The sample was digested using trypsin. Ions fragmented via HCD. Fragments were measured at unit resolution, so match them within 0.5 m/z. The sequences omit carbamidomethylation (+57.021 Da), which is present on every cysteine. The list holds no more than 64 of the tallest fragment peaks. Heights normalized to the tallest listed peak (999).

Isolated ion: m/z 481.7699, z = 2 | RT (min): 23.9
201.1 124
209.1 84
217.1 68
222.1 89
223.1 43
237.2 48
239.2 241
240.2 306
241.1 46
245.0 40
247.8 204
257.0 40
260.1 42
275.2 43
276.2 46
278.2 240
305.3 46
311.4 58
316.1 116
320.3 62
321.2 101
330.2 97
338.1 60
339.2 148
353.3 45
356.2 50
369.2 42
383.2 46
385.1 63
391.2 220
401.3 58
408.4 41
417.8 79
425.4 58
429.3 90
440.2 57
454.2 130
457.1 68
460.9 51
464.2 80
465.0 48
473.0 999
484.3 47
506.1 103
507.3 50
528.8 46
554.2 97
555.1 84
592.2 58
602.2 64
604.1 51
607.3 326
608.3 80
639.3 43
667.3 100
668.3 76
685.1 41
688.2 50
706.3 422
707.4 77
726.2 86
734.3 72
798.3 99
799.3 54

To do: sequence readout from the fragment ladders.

Neutral precursor mass: 961.525 Da, from m/z 481.7699 at charge 2+.

Reading the y ions from the C-terminus, with water plus a proton (19.018) as the start:
y2 278.2: +259.2 = a gap consistent with C(+57.02) + V, or K/Q + M
y3 391.2: +113.0 = L/I
y4 506.1: +114.9 = D
y5 607.3: +101.2 = T
y6 706.3: +99.0 = V
The last y ion falls 256.2 short of MH+, which corresponds to tentatively K/Q + K/Q

In the b series, reading runs from the N-terminus and begins at a proton (1.007):
b2 257.0: +256.0 = tentatively K/Q + K/Q
b3 356.2: +99.2 = V
b4 457.1: +100.9 = T

Combined: <256.0>VTDL<259.2>. These steps give only the mass of each gap. Read L as L or I.

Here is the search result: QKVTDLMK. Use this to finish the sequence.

256.0 = QK (calculated 256.154)
259.2 = MK (calculated 259.135)
Total: 961.527 Da calculated, 961.525 Da from the precursor.

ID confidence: 0.99
Ions assigned:
  278.2 y2 +MK
  391.2 y3 +L
  506.1 y4 +D
  607.3 y5 +T
  706.3 y6 +V
  257.0 b2 +QK
  356.2 b3 +V
  457.1 b4 +T
  260.1 y2-H2O
  688.2 y6-H2O
  239.2 b2-H2O
  240.2 b2-NH3
  338.1 b3-H2O
  339.2 b3-NH3
  440.2 b4-NH3
  554.2 b5-H2O
  667.3 b6-H2O
  429.3 a4
  473.0 precursor-H2O++
  608.3 y5 iso1
  707.4 y6 iso1